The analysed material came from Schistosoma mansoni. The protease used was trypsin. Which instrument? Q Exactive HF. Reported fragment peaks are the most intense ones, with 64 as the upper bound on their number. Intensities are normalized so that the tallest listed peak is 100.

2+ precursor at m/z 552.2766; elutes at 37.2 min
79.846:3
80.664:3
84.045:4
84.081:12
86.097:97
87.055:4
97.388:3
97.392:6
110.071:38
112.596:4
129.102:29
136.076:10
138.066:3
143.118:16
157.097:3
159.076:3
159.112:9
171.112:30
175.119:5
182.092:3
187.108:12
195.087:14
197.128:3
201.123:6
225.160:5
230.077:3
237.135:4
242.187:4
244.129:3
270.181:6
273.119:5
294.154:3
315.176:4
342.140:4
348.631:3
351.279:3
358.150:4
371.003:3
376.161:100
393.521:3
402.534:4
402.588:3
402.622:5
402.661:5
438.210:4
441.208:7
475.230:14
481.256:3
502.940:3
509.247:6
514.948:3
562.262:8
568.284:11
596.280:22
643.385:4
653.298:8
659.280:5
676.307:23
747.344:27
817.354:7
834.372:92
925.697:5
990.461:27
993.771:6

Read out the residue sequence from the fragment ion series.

Given a precursor m/z of 552.2766 and a charge of 2+, the neutral mass equals 1102.539 Da.

y series, read from the C-terminus, starting from water plus a proton (19.018):
y? 376.161: +357.143 = a gap, not read here
y? 475.230: +99.069 = V
y? 562.262: +87.032 = S
y? 676.307: +114.045 = N
y? 747.344: +71.037 = A
y? 834.372: +87.028 = S
y? 990.461: +156.089 = a gap, perhaps R, or G + V
Step from the final y ion to the whole peptide (MH+): 113.08 = L/I

Beginning at a proton (1.007), read the b ions from the N-terminus:
b2 171.112: +170.105 = a gap, perhaps A + V, or G + L/I
b3 270.181: +99.069 = V

b 171.112 plus y 990.461 differs from the neutral mass plus two protons by 57.02 = G

These singly charged ions give only part of the sequence: LGVSANSV{357.143}. L is written for L/I.

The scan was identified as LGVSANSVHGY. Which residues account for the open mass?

357.143 Da is HGY, whose residues add up to 357.144.
Its calculated mass is 1102.541 Da, and the precursor gives 1102.539.

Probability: 0.99
Annotation:
86.097	imm(L/I)
87.055	imm(N)
110.071	imm(H)
129.102	int. GV-CO
136.076	imm(Y)
143.118	a2
157.097	int. GV
159.076	int. SA
159.112	int. VS-CO
171.112	b2
187.108	int. VS
195.087	int. HG
237.135	int. VH
242.187	a3
244.129	int. GVS
270.181	b3
273.119	int. SAN
294.154	int. VHG
358.150	y3-H2O
376.161	y3
438.210	int. NSVH
475.230	y4
562.262	y5
659.280	y6-NH3
676.307	y6
747.344	y7
817.354	y8-NH3
834.372	y8
990.461	y10